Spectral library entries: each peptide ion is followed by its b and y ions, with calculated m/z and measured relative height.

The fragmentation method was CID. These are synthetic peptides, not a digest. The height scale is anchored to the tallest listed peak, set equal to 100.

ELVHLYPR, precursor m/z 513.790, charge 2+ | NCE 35
175.119 4 y1
240.134 1 b4^2
243.134 14 b2
272.172 24 y2
274.663 1 y4^2
342.202 5 b3
343.193 100 y5^2
378.208 1 b6^2
392.727 55 y6^2
426.734 1 b7^2
435.235 73 y3
449.269 9 y7^2
479.261 16 b4
548.319 76 y4
592.345 23 b5
685.378 58 y5
755.409 10 b6
784.446 16 y6
852.461 1 b7
897.531 1 y7

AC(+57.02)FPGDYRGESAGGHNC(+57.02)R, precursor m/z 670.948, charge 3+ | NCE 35
225.100 1 y3^2
232.075 6 b2
293.629 1 y4^2
322.140 1 y5^2
335.150 1 y2
350.651 1 y6^2
379.143 5 b3
386.169 2 y7^2
429.685 2 y8^2
449.193 5 y3
476.196 2 b4
484.208 1 b8^2
494.207 1 y9^2
533.218 1 b5
577.240 1 b10^2
586.251 2 y4
620.756 2 b11^2
643.273 5 y5
656.275 25 b12^2
682.300 14 y12^2
684.786 1 b13^2
700.294 2 y6
713.296 1 b14^2
739.813 2 y13^2
768.324 5 y14^2
771.331 1 y7
781.826 1 b15^2
811.308 1 b7
816.850 100 y15^2
838.847 1 b16^2
858.364 2 y8
890.384 54 y16^2
918.862 1 b17^2
967.409 1 b8
987.406 1 y9
1024.431 1 b9
1044.428 1 y10
1153.473 1 b10
1200.529 1 y11
1240.505 1 b11
1311.542 1 b12
1368.564 1 b13
1425.585 1 b14

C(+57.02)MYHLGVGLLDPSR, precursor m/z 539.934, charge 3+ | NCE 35
175.119 4 y1
180.106 3 y3^2
237.619 3 y4^2
262.151 4 y2
292.078 2 b2
294.161 9 y5^2
296.604 3 b4^2
350.703 6 y6^2
353.146 4 b5^2
359.204 74 y3
379.214 8 y7^2
381.657 8 b6^2
431.191 23 b7^2
455.142 12 b3
457.259 11 y9^2
459.702 33 b8^2
474.231 100 y4
513.801 22 y10^2
516.244 63 b9^2
572.786 69 b10^2
582.330 2 y11^2
587.315 83 y5
592.201 8 b4
630.299 73 b11^2
663.862 21 y12^2
678.826 10 b12^2
700.399 11 y6
705.285 7 b5
722.342 6 b13^2
729.382 6 y13^2
757.420 23 y7
762.306 7 b6
856.489 3 y8
861.375 17 b7
913.510 4 y9
918.396 23 b8
1026.594 1 y10
1031.480 23 b9
1144.564 1 b10
1259.591 1 b11

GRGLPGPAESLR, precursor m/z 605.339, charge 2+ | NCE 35
175.119 8 y1
214.130 10 b2
271.151 8 b3
288.203 3 y2
318.185 2 b7^2
336.687 7 y6^2
353.703 2 b8^2
375.235 44 y3
384.235 26 b4
413.725 20 y8^2
418.225 2 b9^2
461.741 5 b10^2
470.267 8 y9^2
481.288 2 b5
498.777 1 y10^2
504.278 6 y4
518.283 2 b11^2
538.310 9 b6
575.315 6 y5
576.828 4 y11^2
635.362 1 b7
672.367 9 y6
706.399 8 b8
729.389 12 y7
826.442 100 y8
835.442 48 b9
922.474 11 b10
939.526 9 y9
996.547 42 y10
1035.558 24 b11